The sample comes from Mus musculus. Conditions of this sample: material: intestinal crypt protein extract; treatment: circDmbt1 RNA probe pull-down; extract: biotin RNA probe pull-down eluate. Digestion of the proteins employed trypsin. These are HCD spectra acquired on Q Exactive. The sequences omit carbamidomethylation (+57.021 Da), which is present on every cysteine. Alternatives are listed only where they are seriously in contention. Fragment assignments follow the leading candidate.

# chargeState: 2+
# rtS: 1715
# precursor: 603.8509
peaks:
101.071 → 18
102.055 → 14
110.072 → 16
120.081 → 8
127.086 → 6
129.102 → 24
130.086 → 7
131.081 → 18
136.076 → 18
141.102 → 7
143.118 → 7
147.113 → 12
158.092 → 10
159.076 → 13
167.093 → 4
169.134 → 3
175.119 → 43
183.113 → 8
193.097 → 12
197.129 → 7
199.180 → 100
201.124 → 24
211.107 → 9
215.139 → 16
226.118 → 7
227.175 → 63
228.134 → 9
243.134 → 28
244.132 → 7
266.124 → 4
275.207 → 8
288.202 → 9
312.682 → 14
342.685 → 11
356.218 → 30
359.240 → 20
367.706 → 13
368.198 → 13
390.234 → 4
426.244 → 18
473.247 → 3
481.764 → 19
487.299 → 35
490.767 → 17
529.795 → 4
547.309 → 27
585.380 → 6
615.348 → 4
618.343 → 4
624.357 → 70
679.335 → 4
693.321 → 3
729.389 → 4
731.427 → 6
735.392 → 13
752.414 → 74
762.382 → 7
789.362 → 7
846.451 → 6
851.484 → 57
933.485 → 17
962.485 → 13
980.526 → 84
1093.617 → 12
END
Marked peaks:
101.07  immonium Q
102.06  immonium E
110.07  immonium H
158.09  y1-NH3
175.12  y1
199.18  a2
215.14  LE-CO internal
227.18  b2
228.13  VQ internal
243.13  LE internal
266.12  QH internal
288.20  y2
312.68  y5++
356.22  b3
359.24  y3
368.20  y6-NH3++
426.24  y7++
481.76  y8-H2O++
487.30  y4
490.77  y8++
547.31  y9++
624.36  y5
735.39  y6-NH3
752.41  y6
851.48  y7
980.53  y8
1093.62  y9
Possible identities:
1. LLEVQHQALR (high)
Elemental formula: C53H91N17O15
Theoretical neutral mass: 1205.6881 Da
Precursor error: -0.7 ppm
Cleavages seen: 9 of 9
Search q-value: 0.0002
Protein: Unconventional myosin-VIIb (Myo7b, Q99MZ6)
Residues: 358-367
Species: Mus musculus
Residues the ladder does not order: none